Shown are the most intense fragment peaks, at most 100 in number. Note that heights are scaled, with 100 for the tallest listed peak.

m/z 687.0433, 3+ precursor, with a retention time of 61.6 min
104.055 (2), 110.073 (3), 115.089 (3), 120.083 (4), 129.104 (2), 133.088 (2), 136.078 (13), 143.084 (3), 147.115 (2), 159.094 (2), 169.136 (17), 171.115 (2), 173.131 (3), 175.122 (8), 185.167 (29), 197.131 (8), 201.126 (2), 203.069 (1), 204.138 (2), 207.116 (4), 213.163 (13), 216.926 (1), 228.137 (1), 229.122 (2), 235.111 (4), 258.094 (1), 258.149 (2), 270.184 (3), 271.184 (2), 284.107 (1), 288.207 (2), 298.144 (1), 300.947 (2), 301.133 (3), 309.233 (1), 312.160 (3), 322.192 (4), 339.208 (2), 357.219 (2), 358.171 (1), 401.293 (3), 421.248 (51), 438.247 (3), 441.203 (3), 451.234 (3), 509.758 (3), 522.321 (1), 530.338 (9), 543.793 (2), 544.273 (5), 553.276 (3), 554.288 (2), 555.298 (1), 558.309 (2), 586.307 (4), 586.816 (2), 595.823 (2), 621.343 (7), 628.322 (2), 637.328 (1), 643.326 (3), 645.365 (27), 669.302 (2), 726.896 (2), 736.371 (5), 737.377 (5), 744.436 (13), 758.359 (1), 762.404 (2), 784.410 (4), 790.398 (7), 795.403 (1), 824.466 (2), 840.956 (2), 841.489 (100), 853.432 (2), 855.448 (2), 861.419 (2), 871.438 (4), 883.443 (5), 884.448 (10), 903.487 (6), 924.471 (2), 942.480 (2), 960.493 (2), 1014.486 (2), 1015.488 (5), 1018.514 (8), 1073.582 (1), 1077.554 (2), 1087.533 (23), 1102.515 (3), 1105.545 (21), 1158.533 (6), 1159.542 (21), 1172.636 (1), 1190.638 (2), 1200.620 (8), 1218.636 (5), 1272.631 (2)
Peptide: YALTHGFLDSIPVDEILR - confident
Explained intensity: 65% | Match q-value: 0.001 | Protein's organism: Carnobacterium divergens | Precursor neutral mass: 2058.108 Da | Termini: one end was not made by the enzyme | Order taken from the database: Y1-A2, L3-H5
Annotated peaks:
  110.073 Imm-H
  120.083 Imm-F
  136.078 Imm-Y
  169.136 int(PV-CO)
  173.131 int(SI-CO)
  175.122 y1
  197.131 int(PV)
  201.126 int(SI)
  203.069 int(DS)
  207.116 a2
  229.122 int(LD)
  235.111 b2
  288.207 y2
  312.160 int(PVD)
  401.293 y3
  421.248 y7²⁺
  441.203 int(PVDE)
  509.758 b9²⁺
  530.338 y4
  544.273 b10-H2O²⁺
  553.276 b10²⁺
  554.288 int(PVDEI)
  558.309 a5
  586.307 b5
  643.326 b6
  645.365 y5
  744.436 y6
  762.404 a7
  790.398 b7
  824.466 y7-NH3
  841.489 y7
  903.487 b8
  1018.514 b9
  1077.554 a10
  1087.533 b10-H2O
  1105.545 b10
  1190.638 a11
  1200.620 b11-H2O
  1218.636 b11

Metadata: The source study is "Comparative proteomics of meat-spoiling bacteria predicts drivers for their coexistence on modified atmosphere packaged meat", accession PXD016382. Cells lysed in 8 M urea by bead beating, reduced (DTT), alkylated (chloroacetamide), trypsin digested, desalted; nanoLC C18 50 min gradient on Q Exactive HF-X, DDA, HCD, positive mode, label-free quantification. The sample: material: bacterial cells; medium: meat simulation medium; time: exponential growth phase. Enzyme: trypsin. The instrument in this experiment was Q Exactive HF-X; ions were fragmented by HCD.